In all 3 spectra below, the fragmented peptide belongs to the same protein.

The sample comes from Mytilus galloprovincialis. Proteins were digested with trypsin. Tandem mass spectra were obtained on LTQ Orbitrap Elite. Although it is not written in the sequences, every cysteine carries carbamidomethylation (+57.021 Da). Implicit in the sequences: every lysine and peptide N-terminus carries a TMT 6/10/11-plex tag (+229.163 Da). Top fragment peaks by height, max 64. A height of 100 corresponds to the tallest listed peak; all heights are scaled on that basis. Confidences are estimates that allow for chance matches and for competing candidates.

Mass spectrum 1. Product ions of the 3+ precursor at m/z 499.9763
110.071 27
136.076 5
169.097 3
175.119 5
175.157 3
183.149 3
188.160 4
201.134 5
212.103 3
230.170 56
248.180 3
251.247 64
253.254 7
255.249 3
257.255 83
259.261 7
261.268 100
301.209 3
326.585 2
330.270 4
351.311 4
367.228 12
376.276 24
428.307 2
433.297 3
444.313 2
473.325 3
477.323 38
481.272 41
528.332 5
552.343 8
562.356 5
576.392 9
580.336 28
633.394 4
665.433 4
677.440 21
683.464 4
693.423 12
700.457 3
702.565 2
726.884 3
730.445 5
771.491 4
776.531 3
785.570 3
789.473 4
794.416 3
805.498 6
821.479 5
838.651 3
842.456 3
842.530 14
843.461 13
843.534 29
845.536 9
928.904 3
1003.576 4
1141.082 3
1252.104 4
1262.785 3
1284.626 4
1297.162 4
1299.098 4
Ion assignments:
376.276: y_1
477.323: y_2
576.392: y_3
677.440: y_4
805.498: y_5
367.228: b_1
481.272: b_2
580.336: b_3
693.423: b_4
821.479: b_5
552.343: a_3
665.433: a_4
110.071: imm H
230.170: intact tag
What it could be:
1) HNVIQTVTK	very strong, 99%

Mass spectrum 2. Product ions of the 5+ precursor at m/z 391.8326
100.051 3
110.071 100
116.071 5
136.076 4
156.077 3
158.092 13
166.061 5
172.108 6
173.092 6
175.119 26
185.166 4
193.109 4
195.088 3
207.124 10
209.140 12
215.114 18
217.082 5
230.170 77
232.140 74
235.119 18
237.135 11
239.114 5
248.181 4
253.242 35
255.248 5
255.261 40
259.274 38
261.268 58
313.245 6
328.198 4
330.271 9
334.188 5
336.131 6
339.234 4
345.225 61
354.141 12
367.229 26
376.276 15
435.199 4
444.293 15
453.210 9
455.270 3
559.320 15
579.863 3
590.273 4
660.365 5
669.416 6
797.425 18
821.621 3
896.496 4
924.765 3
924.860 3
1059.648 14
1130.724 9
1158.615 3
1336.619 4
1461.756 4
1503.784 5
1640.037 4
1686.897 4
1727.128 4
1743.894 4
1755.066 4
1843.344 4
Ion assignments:
175.119: y_1
232.140: y_2
345.225: y_3
444.293: y_4
559.320: y_5
660.365: y_6
797.425: y_7
896.496: y_8
367.229: b_1
1059.648: b_5
579.863: b_6++
158.092: y_1-NH3
215.114: y_2-NH3
328.198: y_3-NH3
339.234: a_1
207.124: internal PH-CO
209.140: internal HV-CO
217.082: internal TD
235.119: internal PH
237.135: internal HV
239.114: internal HT
334.188: internal PHV
336.131: internal HTD-H2O
354.141: internal HTD
453.210: internal VHTD
110.071: imm H
230.170: intact tag
What it could be:
1) HTKPHVHTDVIGR	very strong, 99%

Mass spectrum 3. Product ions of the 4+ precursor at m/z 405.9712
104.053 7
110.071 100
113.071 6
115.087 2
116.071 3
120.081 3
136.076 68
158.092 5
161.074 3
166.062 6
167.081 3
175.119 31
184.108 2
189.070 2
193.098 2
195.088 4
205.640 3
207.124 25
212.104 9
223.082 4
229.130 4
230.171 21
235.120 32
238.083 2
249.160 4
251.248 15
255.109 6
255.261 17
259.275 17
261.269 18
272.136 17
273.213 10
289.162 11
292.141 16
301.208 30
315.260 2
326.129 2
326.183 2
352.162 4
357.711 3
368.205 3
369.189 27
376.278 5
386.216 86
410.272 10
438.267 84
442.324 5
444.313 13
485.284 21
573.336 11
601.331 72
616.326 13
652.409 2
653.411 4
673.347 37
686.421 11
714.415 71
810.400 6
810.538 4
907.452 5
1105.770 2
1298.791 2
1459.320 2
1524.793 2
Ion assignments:
175.119: y_1
289.162: y_2
386.216: y_3
485.284: y_4
616.326: y_5
673.347: y_6
810.400: y_7
907.452: y_8
301.208: b_1
438.267: b_2
601.331: b_3
714.415: b_4
357.711: b_4++
158.092: y_1-NH3
272.136: y_2-NH3
368.205: y_3-H2O
369.189: y_3-NH3
273.213: a_1
410.272: a_2
573.336: a_3
686.421: a_4
161.074: internal GM-CO
184.108: internal PN-CO
189.070: internal GM
195.088: internal HG
207.124: internal PH-CO
212.104: internal PN
235.120: internal PH
292.141: internal PHG
326.129: internal HGM
104.053: imm M
110.071: imm H
136.076: imm Y
230.171: intact tag
What it could be:
1) AHYIPHGMVPNR	very strong, 99%

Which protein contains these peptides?
Uncharacterized protein (MGAL_10B021404, A0A8B6H4Z9).

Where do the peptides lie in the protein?
HTKPHVHTDVIGR (13-25), AHYIPHGMVPNR (372-383), HNVIQTVTK (431-439).

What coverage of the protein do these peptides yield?
8% (34 of 449 residues).